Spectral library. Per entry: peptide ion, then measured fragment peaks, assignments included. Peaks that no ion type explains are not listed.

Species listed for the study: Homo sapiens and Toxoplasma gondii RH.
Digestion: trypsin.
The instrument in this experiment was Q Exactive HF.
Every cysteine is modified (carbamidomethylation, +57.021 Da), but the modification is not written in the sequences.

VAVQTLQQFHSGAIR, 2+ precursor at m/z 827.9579
171.11 / 4 "b2"
175.12 / 4 "y1"
228.13 / 3 "internal VQ"
416.26 / 4 "y4"
481.28 / 2 "b5-H2O"
499.29 / 2 "b5"
503.29 / 12 "y5"
513.27 / 4 "y9-H2O 2+"
578.82 / 2 "y10 2+"
629.34 / 2 "y11 2+"
640.36 / 22 "y6"
684.36 / 15 "b13 2+"
693.36 / 11 "y12 2+"
787.42 / 32 "y7"
898.46 / 6 "y8-NH3"
915.48 / 50 "y8"
1026.52 / 24 "y9-NH3"
1043.54 / 84 "y9"
1156.62 / 68 "y10"
1240.64 / 13 "y11-NH3"
1257.67 / 100 "y11"
1368.70 / 22 "y12-NH3"
1385.73 / 47 "y12"
ID confidence: 0.99

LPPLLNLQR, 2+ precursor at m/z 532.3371
175.12 / 2 "y1"
183.15 / 3 "a2"
211.14 / 2 "b2"
427.27 / 5 "y7 2+"
475.79 / 14 "y8 2+"
513.28 / 1 "y4-NH3"
530.31 / 4 "y4"
643.39 / 10 "y5"
756.47 / 54 "y6"
836.50 / 6 "y7-NH3"
853.53 / 100 "y7"
950.58 / 4 "y8"
ID confidence: 0.99

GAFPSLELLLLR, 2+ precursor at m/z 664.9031
120.08 / 12 "imm(F)"
175.12 / 5 "y1"
276.14 / 2 "b3"
288.20 / 2 "y2"
401.29 / 3 "y3"
514.37 / 6 "y4"
627.46 / 10 "y5"
756.50 / 15 "y6"
869.58 / 12 "y7"
956.61 / 58 "y8"
1053.67 / 100 "y9"
ID confidence: 0.99

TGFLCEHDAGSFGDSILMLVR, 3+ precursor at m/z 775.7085
120.08 / 13 "imm(F)"
175.12 / 8 "y1"
306.15 / 4 "b3"
518.32 / 17 "y4"
631.40 / 52 "y5"
744.48 / 10 "y6"
831.51 / 34 "y7"
946.55 / 13 "y8"
960.40 / 12 "b8"
1003.56 / 100 "y9"
1150.61 / 21 "y10"
1157.46 / 24 "b11-H2O"
ID confidence: 0.99